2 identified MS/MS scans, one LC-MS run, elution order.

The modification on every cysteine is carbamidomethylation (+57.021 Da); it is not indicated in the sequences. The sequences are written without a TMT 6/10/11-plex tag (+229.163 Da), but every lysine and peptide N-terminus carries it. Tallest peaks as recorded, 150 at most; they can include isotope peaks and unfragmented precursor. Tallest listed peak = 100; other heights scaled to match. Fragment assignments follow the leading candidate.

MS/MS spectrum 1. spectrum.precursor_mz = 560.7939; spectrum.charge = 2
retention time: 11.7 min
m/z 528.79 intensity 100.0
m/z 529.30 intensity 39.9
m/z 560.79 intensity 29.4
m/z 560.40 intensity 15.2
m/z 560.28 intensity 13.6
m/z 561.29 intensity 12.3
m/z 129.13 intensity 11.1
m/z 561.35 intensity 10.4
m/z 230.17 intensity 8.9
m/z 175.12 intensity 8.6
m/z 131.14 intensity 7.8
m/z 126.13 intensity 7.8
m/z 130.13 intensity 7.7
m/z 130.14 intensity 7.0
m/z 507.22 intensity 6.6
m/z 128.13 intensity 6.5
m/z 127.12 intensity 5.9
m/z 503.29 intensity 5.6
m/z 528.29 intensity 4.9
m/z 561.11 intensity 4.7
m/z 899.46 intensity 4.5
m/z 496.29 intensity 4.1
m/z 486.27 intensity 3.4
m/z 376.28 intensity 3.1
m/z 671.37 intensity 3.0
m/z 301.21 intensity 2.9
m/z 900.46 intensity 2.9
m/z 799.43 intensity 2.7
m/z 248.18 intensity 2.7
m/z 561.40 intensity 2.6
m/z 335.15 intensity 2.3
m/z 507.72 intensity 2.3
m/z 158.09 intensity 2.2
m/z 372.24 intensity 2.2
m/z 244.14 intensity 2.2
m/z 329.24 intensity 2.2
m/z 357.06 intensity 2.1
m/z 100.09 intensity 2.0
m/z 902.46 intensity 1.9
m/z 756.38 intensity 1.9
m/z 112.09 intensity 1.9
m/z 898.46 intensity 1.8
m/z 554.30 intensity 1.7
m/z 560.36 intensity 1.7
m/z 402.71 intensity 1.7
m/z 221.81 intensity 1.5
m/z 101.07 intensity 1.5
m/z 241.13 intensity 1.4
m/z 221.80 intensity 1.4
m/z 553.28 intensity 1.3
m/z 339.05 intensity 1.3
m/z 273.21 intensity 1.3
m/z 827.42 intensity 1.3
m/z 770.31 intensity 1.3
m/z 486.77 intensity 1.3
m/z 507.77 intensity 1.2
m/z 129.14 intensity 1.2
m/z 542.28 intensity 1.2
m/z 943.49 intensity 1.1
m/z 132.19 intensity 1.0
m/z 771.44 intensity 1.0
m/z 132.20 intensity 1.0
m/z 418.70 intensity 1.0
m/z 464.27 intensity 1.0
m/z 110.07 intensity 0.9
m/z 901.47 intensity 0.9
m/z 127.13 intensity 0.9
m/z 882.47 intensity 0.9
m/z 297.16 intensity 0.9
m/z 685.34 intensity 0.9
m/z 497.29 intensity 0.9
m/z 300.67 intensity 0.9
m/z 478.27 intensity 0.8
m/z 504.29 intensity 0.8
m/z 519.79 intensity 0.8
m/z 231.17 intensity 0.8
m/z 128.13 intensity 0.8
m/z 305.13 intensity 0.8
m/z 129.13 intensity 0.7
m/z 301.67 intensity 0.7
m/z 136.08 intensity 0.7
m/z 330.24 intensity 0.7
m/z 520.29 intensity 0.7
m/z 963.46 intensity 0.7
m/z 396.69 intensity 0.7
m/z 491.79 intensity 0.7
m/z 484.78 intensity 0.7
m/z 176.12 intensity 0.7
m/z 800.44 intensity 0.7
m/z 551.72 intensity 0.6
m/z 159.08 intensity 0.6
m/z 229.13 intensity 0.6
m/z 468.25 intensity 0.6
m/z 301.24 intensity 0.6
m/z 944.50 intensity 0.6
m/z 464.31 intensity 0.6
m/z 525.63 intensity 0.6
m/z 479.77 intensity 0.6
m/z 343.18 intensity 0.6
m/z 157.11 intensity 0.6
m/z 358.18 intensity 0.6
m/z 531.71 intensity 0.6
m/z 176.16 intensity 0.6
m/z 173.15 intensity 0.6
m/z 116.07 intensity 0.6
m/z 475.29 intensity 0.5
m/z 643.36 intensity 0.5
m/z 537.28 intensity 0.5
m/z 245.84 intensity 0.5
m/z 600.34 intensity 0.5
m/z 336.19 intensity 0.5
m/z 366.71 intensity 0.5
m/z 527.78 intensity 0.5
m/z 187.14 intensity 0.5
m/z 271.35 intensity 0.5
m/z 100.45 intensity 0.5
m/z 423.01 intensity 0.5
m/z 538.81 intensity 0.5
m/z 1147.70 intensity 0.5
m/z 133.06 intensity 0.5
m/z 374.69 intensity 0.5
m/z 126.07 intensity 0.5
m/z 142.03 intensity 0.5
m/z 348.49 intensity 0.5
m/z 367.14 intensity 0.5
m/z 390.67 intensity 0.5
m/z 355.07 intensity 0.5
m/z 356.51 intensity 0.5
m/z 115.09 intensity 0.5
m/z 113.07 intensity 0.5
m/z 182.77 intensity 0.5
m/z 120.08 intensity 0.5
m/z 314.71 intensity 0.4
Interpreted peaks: 528.79: parent-CH4SO^2+; 529.30: parent-CH4SO^2+ iso1; 560.79: parent^2+; 561.29: parent^2+ iso1; 129.13: tag reporter; 230.17: intact tag; 175.12: y(1); 131.14: tag reporter; 126.13: tag reporter; 130.13: tag reporter; 130.14: tag reporter; 128.13: tag reporter; 127.12: tag reporter; 503.29: b(3); 671.37: b(5); 301.21: b(1); 799.43: b(6); 158.09: y(1)-NH3; 372.24: b(2); 756.38: y(7)-CH4SO; 112.09: imm. R-NH3; 554.30: y(5)-CH4SO; 101.07: imm. Q; 273.21: a(1); 129.14: tag reporter; 771.44: a(6); 127.13: tag reporter; 882.47: b(7)-CH4SO; 685.34: y(6)-CH4SO; 504.29: b(3) iso1; 231.17: intact tag iso1; 128.13: tag reporter; 305.13: y(2)-NH3; 129.13: tag reporter; 176.12: y(1) iso1; 800.44: b(6) iso1; 157.11: y(1)-H2O; 475.29: a(3); 600.34: b(4)
What it could be: {"AAMPAQM(ox)R": "90%"}
Monoisotopic mass: 1119.5732 Da | Observed mass: 1119.573 Da

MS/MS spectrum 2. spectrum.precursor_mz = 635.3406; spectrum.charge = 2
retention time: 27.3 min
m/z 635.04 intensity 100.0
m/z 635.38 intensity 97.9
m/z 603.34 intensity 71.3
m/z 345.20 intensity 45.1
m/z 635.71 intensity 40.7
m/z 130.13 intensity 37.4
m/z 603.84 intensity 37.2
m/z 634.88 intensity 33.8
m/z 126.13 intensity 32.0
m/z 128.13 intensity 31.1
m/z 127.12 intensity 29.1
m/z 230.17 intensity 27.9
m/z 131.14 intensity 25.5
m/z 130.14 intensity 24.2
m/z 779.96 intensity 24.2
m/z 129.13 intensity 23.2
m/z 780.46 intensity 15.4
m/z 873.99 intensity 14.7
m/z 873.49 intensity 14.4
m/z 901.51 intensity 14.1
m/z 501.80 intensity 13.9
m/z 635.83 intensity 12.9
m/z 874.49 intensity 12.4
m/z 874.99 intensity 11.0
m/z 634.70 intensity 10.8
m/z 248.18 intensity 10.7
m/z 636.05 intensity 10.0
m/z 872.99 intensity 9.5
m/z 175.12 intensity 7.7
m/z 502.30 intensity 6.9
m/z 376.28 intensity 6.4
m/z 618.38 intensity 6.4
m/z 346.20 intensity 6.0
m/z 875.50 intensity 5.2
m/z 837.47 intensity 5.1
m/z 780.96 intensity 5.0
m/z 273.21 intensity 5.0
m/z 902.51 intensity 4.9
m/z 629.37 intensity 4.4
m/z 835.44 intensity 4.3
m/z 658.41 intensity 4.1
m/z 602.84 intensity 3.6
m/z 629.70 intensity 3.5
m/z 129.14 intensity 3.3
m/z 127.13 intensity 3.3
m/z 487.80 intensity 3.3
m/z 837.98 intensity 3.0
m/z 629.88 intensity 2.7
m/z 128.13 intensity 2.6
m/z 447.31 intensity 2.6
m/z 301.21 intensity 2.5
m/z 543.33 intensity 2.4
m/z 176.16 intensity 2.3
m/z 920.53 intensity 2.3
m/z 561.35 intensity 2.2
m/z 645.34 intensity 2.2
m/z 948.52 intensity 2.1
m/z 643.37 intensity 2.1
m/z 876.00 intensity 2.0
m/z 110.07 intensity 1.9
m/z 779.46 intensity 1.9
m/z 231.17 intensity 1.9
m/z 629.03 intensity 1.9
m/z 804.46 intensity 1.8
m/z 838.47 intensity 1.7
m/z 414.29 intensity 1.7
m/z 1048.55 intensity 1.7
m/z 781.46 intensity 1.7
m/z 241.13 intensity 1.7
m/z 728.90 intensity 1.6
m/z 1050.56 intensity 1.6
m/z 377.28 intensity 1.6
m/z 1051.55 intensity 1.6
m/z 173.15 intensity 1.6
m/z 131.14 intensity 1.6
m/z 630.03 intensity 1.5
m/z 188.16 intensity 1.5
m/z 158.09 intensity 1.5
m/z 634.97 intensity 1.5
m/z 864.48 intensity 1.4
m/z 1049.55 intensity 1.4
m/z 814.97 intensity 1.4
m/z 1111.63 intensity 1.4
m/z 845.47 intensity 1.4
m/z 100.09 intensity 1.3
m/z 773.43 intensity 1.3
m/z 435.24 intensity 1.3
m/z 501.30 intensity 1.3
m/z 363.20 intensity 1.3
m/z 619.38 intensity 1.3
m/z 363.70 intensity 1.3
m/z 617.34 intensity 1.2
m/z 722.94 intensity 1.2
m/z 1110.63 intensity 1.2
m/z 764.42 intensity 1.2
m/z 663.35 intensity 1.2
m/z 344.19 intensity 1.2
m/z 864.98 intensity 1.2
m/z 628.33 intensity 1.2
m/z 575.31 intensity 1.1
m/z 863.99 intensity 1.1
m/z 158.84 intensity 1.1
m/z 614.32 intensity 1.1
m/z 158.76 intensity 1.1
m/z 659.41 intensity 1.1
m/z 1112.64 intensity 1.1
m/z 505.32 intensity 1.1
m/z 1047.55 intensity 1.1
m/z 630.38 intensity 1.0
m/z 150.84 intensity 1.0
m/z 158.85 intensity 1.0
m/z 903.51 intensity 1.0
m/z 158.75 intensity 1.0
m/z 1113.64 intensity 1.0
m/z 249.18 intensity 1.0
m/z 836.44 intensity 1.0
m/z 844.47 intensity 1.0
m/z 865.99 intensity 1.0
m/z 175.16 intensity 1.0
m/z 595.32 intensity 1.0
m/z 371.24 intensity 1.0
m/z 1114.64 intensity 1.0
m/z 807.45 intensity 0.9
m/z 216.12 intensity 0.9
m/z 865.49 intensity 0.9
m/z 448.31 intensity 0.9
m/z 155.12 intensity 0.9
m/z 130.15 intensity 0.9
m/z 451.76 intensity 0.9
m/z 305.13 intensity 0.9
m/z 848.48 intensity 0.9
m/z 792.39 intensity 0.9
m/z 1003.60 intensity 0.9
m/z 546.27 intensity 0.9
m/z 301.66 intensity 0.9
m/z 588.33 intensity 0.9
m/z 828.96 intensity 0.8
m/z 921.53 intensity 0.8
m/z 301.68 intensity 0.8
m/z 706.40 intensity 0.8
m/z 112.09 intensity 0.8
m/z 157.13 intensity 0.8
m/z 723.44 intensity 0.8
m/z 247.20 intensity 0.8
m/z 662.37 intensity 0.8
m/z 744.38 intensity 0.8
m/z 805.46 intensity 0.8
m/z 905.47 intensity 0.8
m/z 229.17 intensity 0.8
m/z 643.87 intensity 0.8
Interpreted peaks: 603.34: parent-CH4SO^2+; 130.13: tag reporter; 603.84: parent-CH4SO^2+ iso1; 126.13: tag reporter; 128.13: tag reporter; 127.12: tag reporter; 230.17: intact tag; 131.14: tag reporter; 130.14: tag reporter; 129.13: tag reporter; 175.12: y(1); 273.21: a(1); 835.44: b(5); 129.14: tag reporter; 127.13: tag reporter; 128.13: tag reporter; 301.21: b(1); 543.33: b(3); 920.53: a(6); 948.52: b(6); 231.17: intact tag iso1; 414.29: b(2); 131.14: tag reporter; 158.09: y(1)-NH3; 435.24: y(3); 663.35: y(5)-CH4SO; 836.44: b(5) iso1; 371.24: y(3)-CH4SO; 807.45: a(5); 130.15: tag reporter; 305.13: y(2)-NH3; 792.39: y(6)-CH4SO; 546.27: y(4)-H2O; 921.53: a(6) iso1; 706.40: b(4); 112.09: imm. R-NH3; 905.47: y(7)-CH4SO
What it could be: {"AIEYEIM(ox)R": "90%"}
Monoisotopic mass: 1268.6638 Da | Observed mass: 1268.667 Da

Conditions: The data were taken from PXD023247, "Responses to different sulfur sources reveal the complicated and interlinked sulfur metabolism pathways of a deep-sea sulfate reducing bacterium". Organism: Oceanidesulfovibrio marinus. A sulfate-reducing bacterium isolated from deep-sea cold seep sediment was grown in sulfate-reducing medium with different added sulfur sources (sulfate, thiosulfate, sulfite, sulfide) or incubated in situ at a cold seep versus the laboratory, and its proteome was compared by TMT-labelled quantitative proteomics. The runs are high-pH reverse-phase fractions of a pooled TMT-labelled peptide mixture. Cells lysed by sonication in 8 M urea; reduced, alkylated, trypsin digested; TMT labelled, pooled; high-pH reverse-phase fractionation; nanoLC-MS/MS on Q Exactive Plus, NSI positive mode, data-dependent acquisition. Experimental condition: run type: fraction series; strain: CS1; material: cells. Peptides were produced with trypsin as the protease. Fragmentation was carried out by HCD, with Q Exactive Plus as the instrument.